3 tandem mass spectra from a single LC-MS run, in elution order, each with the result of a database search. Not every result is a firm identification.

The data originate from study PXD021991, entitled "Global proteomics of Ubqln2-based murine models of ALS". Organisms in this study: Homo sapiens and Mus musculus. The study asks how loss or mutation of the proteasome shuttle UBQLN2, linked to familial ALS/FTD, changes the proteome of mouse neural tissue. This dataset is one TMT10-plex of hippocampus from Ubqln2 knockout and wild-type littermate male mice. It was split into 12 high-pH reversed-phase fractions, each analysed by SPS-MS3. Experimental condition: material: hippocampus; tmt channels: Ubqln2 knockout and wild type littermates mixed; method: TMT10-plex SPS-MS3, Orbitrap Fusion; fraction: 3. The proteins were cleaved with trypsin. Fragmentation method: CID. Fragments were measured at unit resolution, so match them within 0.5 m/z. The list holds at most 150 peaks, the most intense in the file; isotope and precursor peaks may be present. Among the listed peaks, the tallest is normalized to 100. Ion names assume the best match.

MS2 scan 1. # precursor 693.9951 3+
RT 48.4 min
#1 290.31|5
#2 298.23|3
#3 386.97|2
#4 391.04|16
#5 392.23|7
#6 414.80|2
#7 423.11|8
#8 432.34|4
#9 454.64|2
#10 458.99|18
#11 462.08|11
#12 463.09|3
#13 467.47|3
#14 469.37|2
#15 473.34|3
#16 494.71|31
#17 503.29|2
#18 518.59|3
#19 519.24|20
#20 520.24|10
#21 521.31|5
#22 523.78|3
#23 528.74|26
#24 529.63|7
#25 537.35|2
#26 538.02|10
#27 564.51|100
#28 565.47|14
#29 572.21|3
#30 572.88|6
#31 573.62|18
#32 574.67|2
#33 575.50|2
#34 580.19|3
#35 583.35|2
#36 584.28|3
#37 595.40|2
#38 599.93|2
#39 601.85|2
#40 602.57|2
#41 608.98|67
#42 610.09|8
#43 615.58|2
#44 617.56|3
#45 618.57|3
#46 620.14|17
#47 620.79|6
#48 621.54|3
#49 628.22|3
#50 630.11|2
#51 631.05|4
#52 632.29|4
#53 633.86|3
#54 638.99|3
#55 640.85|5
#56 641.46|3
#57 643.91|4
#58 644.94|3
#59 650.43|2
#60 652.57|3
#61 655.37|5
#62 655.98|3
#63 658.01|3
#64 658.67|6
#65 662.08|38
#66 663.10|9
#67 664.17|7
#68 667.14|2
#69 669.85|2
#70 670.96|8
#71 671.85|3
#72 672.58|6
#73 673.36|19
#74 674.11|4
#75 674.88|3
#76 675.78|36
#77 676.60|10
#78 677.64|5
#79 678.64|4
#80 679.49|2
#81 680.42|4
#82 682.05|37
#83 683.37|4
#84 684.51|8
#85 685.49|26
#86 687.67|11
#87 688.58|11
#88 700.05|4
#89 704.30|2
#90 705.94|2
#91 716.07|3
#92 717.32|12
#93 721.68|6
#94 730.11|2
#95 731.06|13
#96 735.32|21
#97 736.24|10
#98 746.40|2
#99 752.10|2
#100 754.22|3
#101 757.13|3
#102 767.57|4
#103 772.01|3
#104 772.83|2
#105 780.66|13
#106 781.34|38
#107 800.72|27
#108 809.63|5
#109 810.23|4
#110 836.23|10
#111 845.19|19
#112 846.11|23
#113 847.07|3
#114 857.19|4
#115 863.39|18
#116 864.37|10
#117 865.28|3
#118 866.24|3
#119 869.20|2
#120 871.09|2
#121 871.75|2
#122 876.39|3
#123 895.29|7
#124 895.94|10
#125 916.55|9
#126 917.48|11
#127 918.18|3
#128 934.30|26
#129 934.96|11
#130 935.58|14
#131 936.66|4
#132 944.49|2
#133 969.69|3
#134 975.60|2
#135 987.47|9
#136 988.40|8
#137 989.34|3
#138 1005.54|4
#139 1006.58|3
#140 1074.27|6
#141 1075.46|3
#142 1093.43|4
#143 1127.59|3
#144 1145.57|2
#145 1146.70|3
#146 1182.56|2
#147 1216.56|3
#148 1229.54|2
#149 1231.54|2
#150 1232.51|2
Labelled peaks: 391.04 = y3+; 462.08 = y4+; 519.24 = y5+; 620.14 = y6+; 735.32 = y7+; 863.39 = y8+; 934.30 = y9+; 987.47 = b7+; 1216.56 = b10+; 608.98 = b10++; 781.34 = b13++; 564.51 = b9-H2O++; 687.67 = precursor-H2O+++; 463.09 = y4+ isotope; 736.24 = y7+ isotope; 864.37 = y8+ isotope
Best hit: [TMT6plex]-EEEEVAASAAQDTGATDR with an M+1 precursor, 0.98
Modifications: a TMT 6/10/11-plex tag on the N-terminus
Explained intensity: 31%
Source protein: SLIT and NTRK-like protein 3 (Slitrk3, Q810B9)
Protein's organism: Mus musculus
Observed mass: 2078.963 Da (M+1 peak)

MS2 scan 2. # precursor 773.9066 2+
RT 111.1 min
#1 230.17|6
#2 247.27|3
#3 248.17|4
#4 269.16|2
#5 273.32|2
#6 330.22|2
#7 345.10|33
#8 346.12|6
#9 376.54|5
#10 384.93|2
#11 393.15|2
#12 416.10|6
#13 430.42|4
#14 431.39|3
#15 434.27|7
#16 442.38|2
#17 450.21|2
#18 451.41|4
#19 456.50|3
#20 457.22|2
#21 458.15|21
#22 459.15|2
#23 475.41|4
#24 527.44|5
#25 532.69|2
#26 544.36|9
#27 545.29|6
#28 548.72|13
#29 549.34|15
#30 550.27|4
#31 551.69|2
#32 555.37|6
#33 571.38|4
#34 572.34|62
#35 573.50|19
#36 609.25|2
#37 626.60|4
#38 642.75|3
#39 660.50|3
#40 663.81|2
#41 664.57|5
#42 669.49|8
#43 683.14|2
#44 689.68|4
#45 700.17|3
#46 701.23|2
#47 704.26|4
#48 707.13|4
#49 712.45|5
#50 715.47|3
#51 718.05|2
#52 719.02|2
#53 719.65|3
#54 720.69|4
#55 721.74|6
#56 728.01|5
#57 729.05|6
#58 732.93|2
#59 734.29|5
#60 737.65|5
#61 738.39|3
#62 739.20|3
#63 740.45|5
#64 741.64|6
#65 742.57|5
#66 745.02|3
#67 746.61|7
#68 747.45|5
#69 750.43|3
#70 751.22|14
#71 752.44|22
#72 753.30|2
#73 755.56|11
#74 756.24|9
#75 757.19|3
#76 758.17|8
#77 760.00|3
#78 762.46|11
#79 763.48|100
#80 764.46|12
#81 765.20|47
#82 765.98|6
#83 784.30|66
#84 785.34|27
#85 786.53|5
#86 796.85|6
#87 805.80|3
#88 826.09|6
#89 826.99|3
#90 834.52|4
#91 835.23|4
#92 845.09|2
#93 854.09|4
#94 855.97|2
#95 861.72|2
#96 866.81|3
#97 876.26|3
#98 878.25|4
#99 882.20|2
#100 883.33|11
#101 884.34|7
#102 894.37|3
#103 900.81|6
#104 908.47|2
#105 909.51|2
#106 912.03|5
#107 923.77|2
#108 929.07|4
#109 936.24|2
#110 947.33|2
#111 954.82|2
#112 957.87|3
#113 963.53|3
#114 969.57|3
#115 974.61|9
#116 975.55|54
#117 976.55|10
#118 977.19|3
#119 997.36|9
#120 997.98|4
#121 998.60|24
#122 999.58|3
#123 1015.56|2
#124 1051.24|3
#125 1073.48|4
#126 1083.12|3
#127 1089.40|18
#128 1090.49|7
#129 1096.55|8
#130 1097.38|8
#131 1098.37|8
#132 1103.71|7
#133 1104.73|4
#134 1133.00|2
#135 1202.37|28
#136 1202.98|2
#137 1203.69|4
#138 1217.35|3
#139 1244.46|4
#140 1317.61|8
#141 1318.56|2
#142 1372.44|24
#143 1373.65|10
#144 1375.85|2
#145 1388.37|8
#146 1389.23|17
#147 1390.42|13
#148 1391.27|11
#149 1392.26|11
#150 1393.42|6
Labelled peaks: 763.48 = y6+; 878.25 = y7+; 975.55 = y8+; 1089.40 = y9+; 1202.37 = y10+; 345.10 = b1+; 458.15 = b2+; 572.34 = b3+; 669.49 = b4+; 784.30 = b5+; 883.33 = b6+; 997.36 = b7+; 1096.55 = b8+; 1372.44 = b10+; 544.36 = a3+; 756.24 = a5+; 765.20 = precursor-H2O++; 459.15 = b2+ isotope; 573.50 = b3+ isotope; 764.46 = y6+ isotope; 785.34 = b5+ isotope; 884.34 = b6+ isotope; 976.55 = y8+ isotope; 1090.49 = y9+ isotope
Best hit: [TMT6plex]-DLNPDVNVFQ[Deamidated]R, 0.70; alternatively [TMT6plex]-DLNPDVN[Deamidated]VFQR, 0.15
Localization is not certain.
Observed mass: 1545.799 Da

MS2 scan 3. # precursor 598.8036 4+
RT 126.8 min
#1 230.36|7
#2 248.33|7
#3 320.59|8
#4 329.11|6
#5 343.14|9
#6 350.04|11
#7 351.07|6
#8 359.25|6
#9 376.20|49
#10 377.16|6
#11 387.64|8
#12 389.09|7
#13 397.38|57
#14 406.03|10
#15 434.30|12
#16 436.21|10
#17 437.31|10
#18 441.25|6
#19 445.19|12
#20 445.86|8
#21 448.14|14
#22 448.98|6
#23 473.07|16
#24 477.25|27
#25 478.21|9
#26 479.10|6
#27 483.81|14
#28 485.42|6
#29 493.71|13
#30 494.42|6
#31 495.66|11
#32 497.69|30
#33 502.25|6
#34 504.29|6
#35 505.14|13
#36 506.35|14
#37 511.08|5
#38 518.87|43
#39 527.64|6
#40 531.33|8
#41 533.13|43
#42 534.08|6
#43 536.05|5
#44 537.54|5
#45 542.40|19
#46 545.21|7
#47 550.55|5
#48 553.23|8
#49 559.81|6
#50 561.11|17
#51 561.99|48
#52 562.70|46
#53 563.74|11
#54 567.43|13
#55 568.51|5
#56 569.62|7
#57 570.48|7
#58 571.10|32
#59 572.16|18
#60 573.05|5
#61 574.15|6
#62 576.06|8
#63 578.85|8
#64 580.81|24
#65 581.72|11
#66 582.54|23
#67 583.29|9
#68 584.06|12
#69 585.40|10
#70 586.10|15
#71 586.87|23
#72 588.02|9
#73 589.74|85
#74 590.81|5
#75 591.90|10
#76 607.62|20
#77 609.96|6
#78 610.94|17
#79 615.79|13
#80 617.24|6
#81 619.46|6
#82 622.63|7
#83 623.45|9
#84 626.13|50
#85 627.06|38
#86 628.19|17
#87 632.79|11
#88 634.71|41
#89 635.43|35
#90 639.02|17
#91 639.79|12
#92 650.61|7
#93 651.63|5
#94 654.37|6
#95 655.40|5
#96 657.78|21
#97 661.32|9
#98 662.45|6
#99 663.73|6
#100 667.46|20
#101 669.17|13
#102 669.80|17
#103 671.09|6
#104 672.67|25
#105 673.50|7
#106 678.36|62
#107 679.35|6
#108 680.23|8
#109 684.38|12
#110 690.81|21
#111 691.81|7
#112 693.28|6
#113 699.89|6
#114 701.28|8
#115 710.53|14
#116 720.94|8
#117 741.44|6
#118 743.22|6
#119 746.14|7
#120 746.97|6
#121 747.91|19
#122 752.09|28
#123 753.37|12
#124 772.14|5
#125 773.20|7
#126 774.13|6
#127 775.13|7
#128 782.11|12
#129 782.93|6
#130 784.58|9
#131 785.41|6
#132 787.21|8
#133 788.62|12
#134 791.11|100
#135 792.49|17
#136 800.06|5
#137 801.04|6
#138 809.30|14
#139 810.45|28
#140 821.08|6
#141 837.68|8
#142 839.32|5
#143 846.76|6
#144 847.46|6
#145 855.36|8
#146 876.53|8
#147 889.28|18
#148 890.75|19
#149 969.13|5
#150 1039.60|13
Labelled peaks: 376.20 = y1+; 477.25 = y2+; 571.10 = y8++; 634.71 = y10++; 678.36 = y11++; 752.09 = y12++; 809.30 = y13++; 473.07 = b2+; 889.28 = b6+; 626.13 = b10++; 690.81 = b11++; 791.11 = b13++; 876.53 = b15++; 445.19 = a2+ or b6++; 377.16 = y1+ isotope; 478.21 = y2+ isotope
Best hit: [TMT6plex]-ENPGFDFSGAEISGNYTK[TMT6plex] with an M+1 precursor, 0.99
Modifications: a TMT 6/10/11-plex tag on the N-terminus and a TMT 6/10/11-plex tag on K18
Explained intensity: 23%
Observed mass: 2391.185 Da (M+1 peak)